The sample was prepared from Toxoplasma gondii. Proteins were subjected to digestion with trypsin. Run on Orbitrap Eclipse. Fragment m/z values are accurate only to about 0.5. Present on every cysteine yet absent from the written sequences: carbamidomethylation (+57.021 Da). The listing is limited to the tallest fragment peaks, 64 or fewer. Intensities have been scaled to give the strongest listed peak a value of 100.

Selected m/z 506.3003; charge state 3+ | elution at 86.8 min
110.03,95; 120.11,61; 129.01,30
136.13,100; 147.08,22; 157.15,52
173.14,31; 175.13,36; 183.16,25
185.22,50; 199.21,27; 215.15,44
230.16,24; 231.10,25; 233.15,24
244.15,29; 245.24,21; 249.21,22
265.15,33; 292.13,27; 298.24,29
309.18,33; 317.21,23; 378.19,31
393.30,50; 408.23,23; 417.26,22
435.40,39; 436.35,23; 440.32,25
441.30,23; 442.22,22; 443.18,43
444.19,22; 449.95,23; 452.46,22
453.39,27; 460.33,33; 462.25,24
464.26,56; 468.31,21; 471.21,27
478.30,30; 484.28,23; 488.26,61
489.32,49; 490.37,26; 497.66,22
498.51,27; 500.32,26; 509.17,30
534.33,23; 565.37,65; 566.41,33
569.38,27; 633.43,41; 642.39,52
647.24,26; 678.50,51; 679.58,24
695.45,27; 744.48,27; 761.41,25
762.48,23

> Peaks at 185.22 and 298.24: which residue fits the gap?
Gap: 113.02 | Match: leucine or isoleucine (L/I) | Residue mass: 113.08

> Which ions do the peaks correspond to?
Imm-F (120.11), a2 or y1-H2O (157.15), y1 (175.13), b2 (185.22), b3 (298.24), y3 (393.30), y4 (464.26), b5 (498.51), y5 (565.37), y5 iso1 (566.41), y6 (678.50), y6 iso1 (679.58)

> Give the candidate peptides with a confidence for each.
#1 AILVTQNVLTAFAR 0.99

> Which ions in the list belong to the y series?
y1, y3, y4, y5 and y6.

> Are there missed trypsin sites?
It has none.

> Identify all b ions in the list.
b2, b3 and b5.